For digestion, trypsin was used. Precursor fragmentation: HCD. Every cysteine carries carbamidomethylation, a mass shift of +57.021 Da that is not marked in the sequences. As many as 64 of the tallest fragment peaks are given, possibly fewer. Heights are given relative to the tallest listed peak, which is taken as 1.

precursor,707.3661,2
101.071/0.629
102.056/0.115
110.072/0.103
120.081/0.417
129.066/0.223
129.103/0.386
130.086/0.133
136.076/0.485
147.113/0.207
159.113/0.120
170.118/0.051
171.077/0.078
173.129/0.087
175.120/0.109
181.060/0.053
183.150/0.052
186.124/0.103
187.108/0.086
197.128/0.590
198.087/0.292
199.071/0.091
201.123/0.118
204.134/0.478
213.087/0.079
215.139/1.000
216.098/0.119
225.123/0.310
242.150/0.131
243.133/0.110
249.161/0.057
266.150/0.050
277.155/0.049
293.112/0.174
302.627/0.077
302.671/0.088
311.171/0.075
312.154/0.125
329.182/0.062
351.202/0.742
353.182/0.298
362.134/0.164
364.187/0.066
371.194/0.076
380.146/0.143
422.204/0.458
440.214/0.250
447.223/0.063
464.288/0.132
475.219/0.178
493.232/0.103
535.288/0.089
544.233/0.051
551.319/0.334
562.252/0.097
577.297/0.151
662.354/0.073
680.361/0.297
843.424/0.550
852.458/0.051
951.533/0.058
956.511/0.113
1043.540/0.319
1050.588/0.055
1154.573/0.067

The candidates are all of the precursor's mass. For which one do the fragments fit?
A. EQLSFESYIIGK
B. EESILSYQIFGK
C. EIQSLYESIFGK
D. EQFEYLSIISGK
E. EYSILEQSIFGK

Chosen: C (EIQSLYESIFGK). b and y ions matched to peaks: 5 for A, 4 for B, 11 for C, 2 for D and 8 for E.

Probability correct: 99%
Marked peaks: {"147.113": "y(1)", "204.134": "y(2)", "351.202": "y(3)", "464.288": "y(4)", "551.319": "y(5)", "680.361": "y(6)", "843.424": "y(7)", "956.511": "y(8)", "1043.540": "y(9)", "243.133": "b(2)", "371.194": "b(3)", "129.103": "y(1)-18", "130.086": "y(1)-17", "186.124": "y(2)-18", "187.108": "y(2)-17", "662.354": "y(6)-18", "1154.573": "y(10)-17", "577.297": "y(10)-18(2+)", "225.123": "b(2)-18", "353.182": "b(3)-18", "440.214": "b(4)-18", "102.056": "a(1)", "215.139": "a(2)", "173.129": "internal SL-28", "198.087": "internal QS-18", "201.123": "internal SL", "216.098": "internal QS", "242.150": "internal IQ", "249.161": "internal LY-28", "277.155": "internal LY", "293.112": "internal YE", "311.171": "internal IQS-18", "329.182": "internal IQS", "362.134": "internal YES-18", "364.187": "internal SLY", "380.146": "internal YES", "493.232": "internal SLYE", "101.071": "imm(Q)", "120.081": "imm(F)", "136.076": "imm(Y)"}